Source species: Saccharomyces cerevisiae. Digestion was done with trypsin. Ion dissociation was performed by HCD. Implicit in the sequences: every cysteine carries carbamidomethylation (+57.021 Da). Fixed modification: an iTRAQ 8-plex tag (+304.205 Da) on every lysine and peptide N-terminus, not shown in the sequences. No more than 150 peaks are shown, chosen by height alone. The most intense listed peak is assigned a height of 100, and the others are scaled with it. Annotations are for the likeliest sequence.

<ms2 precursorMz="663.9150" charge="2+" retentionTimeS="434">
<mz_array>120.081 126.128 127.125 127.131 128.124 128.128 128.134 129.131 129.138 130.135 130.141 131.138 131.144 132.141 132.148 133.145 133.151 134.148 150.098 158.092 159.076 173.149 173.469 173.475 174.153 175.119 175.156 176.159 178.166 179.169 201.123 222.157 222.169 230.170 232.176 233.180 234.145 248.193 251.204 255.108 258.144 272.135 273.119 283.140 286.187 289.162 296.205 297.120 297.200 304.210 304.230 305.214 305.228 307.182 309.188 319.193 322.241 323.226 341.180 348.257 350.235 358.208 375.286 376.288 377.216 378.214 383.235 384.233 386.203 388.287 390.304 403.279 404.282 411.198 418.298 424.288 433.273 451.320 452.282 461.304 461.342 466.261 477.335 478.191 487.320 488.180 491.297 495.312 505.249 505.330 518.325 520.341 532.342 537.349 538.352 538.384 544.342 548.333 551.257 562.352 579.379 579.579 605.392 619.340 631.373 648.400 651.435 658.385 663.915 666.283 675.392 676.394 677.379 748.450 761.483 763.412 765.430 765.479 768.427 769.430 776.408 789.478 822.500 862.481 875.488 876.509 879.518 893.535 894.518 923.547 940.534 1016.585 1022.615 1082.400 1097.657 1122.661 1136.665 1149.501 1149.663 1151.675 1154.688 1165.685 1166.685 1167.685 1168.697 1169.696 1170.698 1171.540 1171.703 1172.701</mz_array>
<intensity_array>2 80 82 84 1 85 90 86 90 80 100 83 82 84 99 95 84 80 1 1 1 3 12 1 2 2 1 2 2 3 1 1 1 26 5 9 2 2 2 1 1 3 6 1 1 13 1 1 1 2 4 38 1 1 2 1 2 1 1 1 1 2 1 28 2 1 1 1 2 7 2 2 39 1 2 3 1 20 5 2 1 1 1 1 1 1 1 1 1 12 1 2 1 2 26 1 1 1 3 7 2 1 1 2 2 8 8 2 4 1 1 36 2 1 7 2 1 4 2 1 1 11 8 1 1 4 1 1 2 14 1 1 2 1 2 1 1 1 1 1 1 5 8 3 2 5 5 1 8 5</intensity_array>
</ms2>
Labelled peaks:
* 451.32 = y1 +K
* 538.35 = y2 +S
* 651.44 = y3 +I
* 765.48 = y4 +N
* 822.50 = y5 +G
* 923.55 = y6 +T
* 404.28 = b1 +V
* 505.33 = b2 +T
* 562.35 = b3 +G
* 676.39 = b4 +N
* 789.48 = b5 +I
* 876.51 = b6 +S
* 520.34 = y2-H2O
* 748.45 = y4-NH3
* 487.32 = b2-H2O
* 544.34 = b3-H2O
* 658.39 = b4-H2O
* 376.29 = a1
* 477.34 = a2
* 648.40 = a4
* 761.48 = a5
* 663.92 = p(2+)
* 305.21 = intact tag
Ranked matches: {"VTGNISK": 0.90}
Modifications: only the fixed ones | Chemical formula: C44[13C]14H103N15[15N]2O17 | Calculated mass: 1325.8128 Da | Error: +2.0 ppm | Share of listed intensity explained: 14% | Cleavages seen: 6 of 6 | Residues whose order the peaks leave open: none